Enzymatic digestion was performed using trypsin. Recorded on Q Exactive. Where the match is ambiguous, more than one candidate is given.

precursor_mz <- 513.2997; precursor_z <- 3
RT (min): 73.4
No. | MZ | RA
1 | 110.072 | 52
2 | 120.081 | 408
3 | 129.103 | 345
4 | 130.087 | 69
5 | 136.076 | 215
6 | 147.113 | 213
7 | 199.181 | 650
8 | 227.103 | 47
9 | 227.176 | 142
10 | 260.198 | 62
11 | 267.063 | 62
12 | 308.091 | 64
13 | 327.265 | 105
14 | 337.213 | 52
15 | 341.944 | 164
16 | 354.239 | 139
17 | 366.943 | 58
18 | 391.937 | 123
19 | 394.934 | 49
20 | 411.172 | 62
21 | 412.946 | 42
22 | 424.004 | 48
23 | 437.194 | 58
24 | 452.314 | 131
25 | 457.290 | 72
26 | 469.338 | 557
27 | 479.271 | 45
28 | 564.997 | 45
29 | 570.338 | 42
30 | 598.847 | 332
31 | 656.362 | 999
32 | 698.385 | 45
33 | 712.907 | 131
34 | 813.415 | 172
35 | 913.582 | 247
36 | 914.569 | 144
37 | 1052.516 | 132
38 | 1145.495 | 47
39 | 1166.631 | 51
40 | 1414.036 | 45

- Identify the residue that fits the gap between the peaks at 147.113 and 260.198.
  Measured gap 113.085 versus residue mass 113.084: a match to leucine or isoleucine (L/I).

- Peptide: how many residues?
  The peptide has 14 residues.

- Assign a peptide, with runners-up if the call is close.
  LIDGPEPLKDSLLK
ID confidence: 0.99

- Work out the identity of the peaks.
    129.103 y1-H2O
  130.087 y1-NH3
  147.113 y1
  199.181 a2
  227.103 int(PE)
  227.176 b2
  260.198 y2
  457.290 y8++
  570.338 y10++
  598.847 y11++
  656.362 y12++
  712.907 y13++
  913.582 y8

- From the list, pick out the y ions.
  y1, y2, y8, y10, y11, y12 and y13.